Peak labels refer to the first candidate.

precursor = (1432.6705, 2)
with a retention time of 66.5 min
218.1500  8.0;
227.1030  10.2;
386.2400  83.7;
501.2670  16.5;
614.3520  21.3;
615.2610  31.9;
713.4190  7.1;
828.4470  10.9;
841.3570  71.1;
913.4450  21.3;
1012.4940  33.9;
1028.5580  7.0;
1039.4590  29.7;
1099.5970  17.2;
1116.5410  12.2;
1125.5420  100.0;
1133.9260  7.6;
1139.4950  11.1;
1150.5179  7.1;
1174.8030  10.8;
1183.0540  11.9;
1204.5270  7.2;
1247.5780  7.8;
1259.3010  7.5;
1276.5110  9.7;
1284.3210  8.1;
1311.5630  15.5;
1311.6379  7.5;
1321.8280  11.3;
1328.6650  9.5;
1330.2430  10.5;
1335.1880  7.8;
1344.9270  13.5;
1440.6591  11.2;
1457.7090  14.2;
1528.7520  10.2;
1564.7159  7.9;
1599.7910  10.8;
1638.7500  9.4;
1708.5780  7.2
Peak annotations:
218.1500  y2 +AK
386.2400  y4 +PA
501.2670  y5 +D
614.3520  y6 +L
713.4190  y7 +V
828.4470  y8 +D
1028.5580  y10 +SL
1099.5970  y11 +A
1328.6650  y13 +ND
1457.7090  y14 +E
1528.7520  y15 +A
1599.7910  y16 +A
913.4450  y18++ +PE
1012.4940  y20++ +PT
1125.5420  y22++ +PE
1183.0540  y23++ +D
1247.5780  y24++ +E
615.2610  b6
841.3570  b8 +PE
1039.4590  b10 +PT
1311.6379  y13-NH3
1116.5410  y22-H2O++
227.1030  internal-PE
Sequences that fit:
  AGLEEDPEPTPEAAENDASLDVLDPAAK - 0.99
Modified residues: none | Monoisotopic mass: 2863.3247 Da | Error: +0.6 ppm | Bond coverage: 17 of 27 | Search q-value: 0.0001 | Precursor neutral mass: 2863.326 Da | Stretches of unproven order: A1-E4, P7-E8, P9-T10, P11-E12, N16-D17, S19-L20, P25-A26, A27-K28

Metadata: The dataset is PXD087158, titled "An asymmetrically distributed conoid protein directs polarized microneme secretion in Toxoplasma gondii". The sample derives from Toxoplasma gondii ME49. Sample details: extract: streptavidin enrichment of biotinylated proteins, in-gel tryptic digest. Digestion of the proteins employed trypsin.